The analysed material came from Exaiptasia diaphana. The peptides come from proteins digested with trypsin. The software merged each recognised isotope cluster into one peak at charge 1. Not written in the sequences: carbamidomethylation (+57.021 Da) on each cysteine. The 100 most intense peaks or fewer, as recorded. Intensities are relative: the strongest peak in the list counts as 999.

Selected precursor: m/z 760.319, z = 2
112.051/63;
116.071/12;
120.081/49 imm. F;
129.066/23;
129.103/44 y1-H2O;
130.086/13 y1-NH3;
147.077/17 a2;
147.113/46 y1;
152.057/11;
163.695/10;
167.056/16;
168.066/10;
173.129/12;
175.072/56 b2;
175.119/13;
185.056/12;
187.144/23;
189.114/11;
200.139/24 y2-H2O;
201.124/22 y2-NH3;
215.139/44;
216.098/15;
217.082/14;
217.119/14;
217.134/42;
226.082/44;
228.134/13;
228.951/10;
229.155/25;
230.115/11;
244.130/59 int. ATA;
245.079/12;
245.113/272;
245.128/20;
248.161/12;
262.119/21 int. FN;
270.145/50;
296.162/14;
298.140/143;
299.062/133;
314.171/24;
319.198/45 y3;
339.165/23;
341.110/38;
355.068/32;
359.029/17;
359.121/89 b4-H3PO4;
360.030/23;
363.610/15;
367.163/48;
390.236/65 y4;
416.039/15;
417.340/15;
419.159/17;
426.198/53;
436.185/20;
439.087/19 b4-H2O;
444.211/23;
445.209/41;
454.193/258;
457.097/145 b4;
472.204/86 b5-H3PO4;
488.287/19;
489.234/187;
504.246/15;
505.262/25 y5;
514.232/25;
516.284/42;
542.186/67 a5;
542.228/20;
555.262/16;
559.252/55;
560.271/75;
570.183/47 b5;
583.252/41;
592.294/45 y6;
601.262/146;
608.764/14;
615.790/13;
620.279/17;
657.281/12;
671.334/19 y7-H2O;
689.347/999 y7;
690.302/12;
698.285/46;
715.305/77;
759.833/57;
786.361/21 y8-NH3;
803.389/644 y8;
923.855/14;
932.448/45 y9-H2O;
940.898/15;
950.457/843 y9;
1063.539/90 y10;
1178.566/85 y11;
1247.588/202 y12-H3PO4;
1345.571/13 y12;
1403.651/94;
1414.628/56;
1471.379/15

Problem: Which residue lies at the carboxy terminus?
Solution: K, lysine.

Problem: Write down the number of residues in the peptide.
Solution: 14 residues.

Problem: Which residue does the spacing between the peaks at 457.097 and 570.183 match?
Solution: The two peaks differ by 113.086; this matches leucine or isoleucine (L/I), residue mass 113.084.

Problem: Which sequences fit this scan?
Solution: SSS[+79.9663]DLFNPSDATAK (prob. 98%)